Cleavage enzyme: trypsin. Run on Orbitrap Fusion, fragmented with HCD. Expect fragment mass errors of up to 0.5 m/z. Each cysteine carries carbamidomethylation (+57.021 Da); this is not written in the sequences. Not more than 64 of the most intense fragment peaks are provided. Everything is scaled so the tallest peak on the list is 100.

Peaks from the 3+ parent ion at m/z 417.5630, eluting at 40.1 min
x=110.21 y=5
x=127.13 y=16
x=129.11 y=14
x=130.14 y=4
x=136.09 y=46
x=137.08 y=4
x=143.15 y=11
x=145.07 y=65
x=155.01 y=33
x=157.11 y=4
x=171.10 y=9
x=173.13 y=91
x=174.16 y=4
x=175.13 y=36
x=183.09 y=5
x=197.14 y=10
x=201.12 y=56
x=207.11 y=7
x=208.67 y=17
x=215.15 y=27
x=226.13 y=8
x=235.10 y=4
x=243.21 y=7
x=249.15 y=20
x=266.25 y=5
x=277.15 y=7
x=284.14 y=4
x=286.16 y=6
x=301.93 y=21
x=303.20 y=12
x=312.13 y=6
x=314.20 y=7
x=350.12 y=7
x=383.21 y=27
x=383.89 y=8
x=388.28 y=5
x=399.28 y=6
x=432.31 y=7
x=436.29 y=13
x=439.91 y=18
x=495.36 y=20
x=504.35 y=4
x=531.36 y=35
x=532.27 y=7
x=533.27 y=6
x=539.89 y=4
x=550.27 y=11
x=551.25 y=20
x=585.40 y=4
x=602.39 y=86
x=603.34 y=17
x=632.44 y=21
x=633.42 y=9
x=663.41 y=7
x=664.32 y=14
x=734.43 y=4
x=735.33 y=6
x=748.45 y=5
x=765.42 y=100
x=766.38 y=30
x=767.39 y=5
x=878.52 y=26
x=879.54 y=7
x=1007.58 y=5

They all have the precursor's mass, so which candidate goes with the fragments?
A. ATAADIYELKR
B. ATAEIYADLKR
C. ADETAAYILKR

B.

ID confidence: 0.99
Fragment annotation:
136.09,imm(Y)
145.07,a2+
155.01,b2-H2O+
157.11,y1-H2O+
173.13,b2+
175.13,y1+
208.67,y3++
226.13,b3-H2O+
266.25,y4++
286.16,y2-NH3+
301.93,y5++
303.20,y2+
383.21,y6++
399.28,y3-NH3+
439.91,y7++
495.36,y8-H2O++
504.35,y8++
531.36,y4+
532.27,y4+ isotope
539.89,y9++
585.40,y5-NH3+
602.39,y5+
603.34,y5+ isotope
748.45,y6-NH3+
765.42,y6+
766.38,y6+ isotope
878.52,y7+
879.54,y7+ isotope
1007.58,y8+